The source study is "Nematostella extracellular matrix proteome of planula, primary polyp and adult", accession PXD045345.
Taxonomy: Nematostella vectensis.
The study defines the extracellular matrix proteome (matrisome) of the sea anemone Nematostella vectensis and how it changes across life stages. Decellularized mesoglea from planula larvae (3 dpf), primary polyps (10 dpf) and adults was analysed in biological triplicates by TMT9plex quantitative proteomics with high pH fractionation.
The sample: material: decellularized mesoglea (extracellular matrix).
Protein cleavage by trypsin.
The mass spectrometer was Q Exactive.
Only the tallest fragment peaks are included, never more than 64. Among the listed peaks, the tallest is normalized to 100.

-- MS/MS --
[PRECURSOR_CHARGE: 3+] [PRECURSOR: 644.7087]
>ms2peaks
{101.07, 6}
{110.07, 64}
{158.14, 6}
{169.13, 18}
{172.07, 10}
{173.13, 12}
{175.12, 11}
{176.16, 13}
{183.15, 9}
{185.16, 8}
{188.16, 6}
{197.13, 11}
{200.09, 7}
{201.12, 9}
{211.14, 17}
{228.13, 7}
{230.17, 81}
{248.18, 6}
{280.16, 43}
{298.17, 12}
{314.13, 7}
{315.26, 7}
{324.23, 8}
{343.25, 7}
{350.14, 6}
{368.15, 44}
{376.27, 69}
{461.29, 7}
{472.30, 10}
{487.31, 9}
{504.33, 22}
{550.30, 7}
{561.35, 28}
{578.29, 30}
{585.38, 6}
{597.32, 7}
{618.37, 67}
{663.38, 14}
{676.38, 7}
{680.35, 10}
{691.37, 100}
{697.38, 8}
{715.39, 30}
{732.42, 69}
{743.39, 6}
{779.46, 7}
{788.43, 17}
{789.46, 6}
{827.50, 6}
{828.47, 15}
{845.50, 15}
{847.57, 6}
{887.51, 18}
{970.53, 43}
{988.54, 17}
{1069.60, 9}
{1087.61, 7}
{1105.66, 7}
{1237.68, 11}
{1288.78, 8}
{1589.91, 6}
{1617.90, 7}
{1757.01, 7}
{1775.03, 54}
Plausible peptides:
1) TEHPLLPVTVINGGQK(+229.16): firm, 99%
Calculated mass: 1931.1043 Da | Mass error: -0.0 ppm | Explained intensity: 77% | Bonds covered: 11 of 15 | From protein: Gelsolin-like domain-containing protein (NEMVEDRAFT_v1g243391, A7S7K4) | Residues: 343-358 | Organism: Nematostella vectensis
Labelled peaks: y1 = 376.27, y2 = 504.33, y3 = 561.35, y4 = 618.37, y5 = 732.42, y6 = 845.50, b3 = 368.15, b5 = 578.29, b6 = 691.37, b7 = 788.43, b9 = 988.54, b10 = 1087.61, y2-NH3 = 487.31, y5-NH3 = 715.39, y6-NH3 = 828.47, b3-H2O = 350.14, b9-H2O = 970.53, b10-H2O = 1069.60, a5 = 550.30, a6 = 663.38, internal-PV-CO = 169.13, internal-NG = 172.07, internal-VT-CO = 173.13, internal-PL-CO = 183.15, internal-PV = 197.13, internal-VT = 201.12, internal-PL = 211.14, internal-IN = 228.13, internal-PVT-H2O = 280.16, internal-PVT = 298.17, internal-PLL = 324.23, internal-HPLL = 461.29, Q immonium = 101.07, H immonium = 110.07, intact tag = 230.17